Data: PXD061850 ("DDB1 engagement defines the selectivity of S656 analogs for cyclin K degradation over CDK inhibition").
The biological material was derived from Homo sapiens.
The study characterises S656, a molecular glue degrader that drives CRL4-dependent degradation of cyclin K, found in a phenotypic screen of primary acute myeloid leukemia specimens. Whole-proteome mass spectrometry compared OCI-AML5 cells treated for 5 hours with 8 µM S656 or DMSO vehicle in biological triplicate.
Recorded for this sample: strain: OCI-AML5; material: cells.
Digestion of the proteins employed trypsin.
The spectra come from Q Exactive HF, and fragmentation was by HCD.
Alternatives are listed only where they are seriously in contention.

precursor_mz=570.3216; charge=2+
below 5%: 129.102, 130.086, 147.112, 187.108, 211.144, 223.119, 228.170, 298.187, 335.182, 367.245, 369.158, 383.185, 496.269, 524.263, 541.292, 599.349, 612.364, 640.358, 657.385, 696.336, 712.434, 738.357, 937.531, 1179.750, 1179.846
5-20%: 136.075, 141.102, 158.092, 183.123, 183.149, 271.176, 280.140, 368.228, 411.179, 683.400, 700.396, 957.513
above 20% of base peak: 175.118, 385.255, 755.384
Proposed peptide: [Delta:H(2)C(2)]-RGGMIVDPLR, fairly high, 90%
Calculated monoisotopic mass: 1138.6281 Da
Share of listed intensity explained: 80%
Bond coverage: 6 of 9
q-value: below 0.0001
Observed mass: 1138.629 Da
Residues whose order the peaks leave open: G2-M4, P8-L9
Explained peaks: 158.092 (y1-NH3); 175.118 (y1); 183.123 (b1); 183.149 (PL-CO internal); 211.144 (PL internal); 223.119 (b2-NH3); 271.176 (y2-NH3); 280.140 (b3-NH3); 367.245 (y3-H2O); 368.228 (y3-NH3); 385.255 (y3); 411.179 (b4-NH3); 524.263 (b5-NH3); 541.292 (b5); 599.349 (y5); 612.364 (a6); 640.358 (b6); 712.434 (y6); 738.357 (b7-NH3); 755.384 (b7); 957.513 (y9)